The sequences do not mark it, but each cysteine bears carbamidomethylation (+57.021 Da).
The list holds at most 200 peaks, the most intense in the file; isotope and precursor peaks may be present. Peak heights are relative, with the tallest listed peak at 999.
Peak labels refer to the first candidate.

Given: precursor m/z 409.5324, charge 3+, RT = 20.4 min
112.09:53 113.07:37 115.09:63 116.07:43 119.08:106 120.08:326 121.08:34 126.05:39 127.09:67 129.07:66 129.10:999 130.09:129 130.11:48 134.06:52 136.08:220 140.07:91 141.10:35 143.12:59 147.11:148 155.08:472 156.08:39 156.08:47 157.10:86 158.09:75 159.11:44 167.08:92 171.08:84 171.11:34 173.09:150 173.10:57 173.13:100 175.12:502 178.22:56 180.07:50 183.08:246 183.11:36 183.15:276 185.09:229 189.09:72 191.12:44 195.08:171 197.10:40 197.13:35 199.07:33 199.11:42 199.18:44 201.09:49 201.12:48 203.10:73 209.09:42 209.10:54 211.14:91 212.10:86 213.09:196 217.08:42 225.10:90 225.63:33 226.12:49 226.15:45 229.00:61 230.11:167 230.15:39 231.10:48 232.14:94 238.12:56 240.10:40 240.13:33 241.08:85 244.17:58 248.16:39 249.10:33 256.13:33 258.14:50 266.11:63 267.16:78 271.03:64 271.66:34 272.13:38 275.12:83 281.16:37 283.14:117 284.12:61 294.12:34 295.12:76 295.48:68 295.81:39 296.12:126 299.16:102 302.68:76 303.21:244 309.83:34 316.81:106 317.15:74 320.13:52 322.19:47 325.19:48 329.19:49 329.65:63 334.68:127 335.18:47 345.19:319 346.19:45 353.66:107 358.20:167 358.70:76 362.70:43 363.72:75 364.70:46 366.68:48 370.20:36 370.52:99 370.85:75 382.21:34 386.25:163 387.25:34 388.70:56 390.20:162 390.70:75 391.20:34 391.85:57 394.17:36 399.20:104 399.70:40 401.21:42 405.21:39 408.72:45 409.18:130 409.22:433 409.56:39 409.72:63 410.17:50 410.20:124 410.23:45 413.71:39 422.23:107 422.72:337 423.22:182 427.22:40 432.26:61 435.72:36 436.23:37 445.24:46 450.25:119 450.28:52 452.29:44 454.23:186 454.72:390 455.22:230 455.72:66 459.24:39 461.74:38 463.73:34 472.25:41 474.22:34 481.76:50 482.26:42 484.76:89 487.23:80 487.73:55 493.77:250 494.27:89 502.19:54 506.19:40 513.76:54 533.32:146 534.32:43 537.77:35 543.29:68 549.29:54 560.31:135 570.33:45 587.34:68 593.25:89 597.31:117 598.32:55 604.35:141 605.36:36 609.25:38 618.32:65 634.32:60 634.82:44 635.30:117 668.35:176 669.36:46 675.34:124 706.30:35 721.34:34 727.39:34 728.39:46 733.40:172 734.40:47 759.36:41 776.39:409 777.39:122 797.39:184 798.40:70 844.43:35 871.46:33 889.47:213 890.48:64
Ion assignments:
R-NH3 immonium	112.09
F immonium	120.08
F immonium M+1	121.08
y1-NH3	158.09
a2	173.09
y1	175.12
b2-H2O	183.08
b2	201.09
y3^2	225.63
y4-CH4SO^2	267.16
b3-H2O	284.12
y4^2	299.16
y5-CH4SO^2	302.68
y2	303.21
y5^2	334.68
y5^2 M+1	335.18
y3-CH4SO	386.25
y3-CH4SO M+1	387.25
y6-H2O^2	390.20
y6-H2O^2 M+1	390.70
y6-H2O^2 M+2	391.20
y6^2	399.20
y6^2 M+1	399.70
y3	450.25
y7-H2O^2	454.23
y7-NH3^2	454.72
y7-NH3^2 M+1	455.22
y7-NH3^2 M+2	455.72
y8-CH4SO^2	481.76
y8-CH4SO^2 M+1	482.26
y8^2	513.76
y4-CH4SO	533.32
y4-CH4SO M+1	534.32
y4	597.31
y4 M+1	598.32
y5-CH4SO	604.35
y5-CH4SO M+1	605.36
y5	668.35
y5 M+1	669.36
y6-CH4SO	733.40
y6-CH4SO M+1	734.40
y6	797.39
y6 M+1	798.40
Best match: EATQEAFM[+15.9949]KR
ID confidence: 99%
Error: -0.6 ppm; Intensity explained: 28%; Backbone bonds with an ion: 7 of 9; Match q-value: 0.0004; Protein match: Fructose-bisphosphate aldolase B (ALDOB, P05062); Position in protein: 322-331; Residues whose order the peaks leave open: E1-A2, T3-Q4

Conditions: This one is from Homo sapiens. Digestion of the proteins employed trypsin. MS2 spectra: HCD, acquired on Orbitrap Fusion Lumos.